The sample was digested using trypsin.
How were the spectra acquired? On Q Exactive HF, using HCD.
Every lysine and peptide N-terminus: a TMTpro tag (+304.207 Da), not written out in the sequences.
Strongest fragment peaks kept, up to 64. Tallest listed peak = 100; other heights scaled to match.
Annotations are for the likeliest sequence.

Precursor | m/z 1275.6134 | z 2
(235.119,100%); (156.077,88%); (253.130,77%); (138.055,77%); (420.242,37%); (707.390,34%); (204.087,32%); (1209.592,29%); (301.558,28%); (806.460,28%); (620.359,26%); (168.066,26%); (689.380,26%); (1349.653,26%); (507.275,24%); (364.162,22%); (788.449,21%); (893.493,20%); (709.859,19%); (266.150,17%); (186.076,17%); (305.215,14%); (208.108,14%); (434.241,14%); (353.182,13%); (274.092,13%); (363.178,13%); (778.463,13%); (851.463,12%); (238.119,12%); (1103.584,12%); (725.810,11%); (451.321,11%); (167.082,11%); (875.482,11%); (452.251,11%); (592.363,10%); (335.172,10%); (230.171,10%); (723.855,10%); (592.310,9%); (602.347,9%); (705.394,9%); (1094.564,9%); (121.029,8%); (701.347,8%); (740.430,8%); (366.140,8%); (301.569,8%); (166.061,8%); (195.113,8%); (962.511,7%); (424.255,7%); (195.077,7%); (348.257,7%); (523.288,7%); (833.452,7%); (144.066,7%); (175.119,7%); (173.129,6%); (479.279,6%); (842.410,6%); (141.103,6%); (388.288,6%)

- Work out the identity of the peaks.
  156.077 y1 +H, 253.130 y2 +P, 1103.584 y11, 420.242 b1 +D, 507.275 b2 +S, 620.359 b3 +L, 707.390 b4 +S, 806.460 b5 +V, 893.493 b6 +S, 1094.564 b8 +SN, 1209.592 b9 +D, 235.119 y2-H2O, 363.178 y3-H2O, 364.162 y3-NH3, 602.347 b3-H2O, 689.380 b4-H2O, 788.449 b5-H2O, 875.482 b6-H2O, 962.511 b7-H2O, 1349.653 b11-H3PO4, 479.279 a2, 592.363 a3, 778.463 a5, 195.113 internal PP, 266.150 internal PPA, 353.182 internal PPAS, 452.251 internal PPASV, 523.288 internal PPASVA, 305.215 whole tag

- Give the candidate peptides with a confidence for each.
  1) DSLSVSSNDAS[Phospho]PPASVASLQPH, 0.98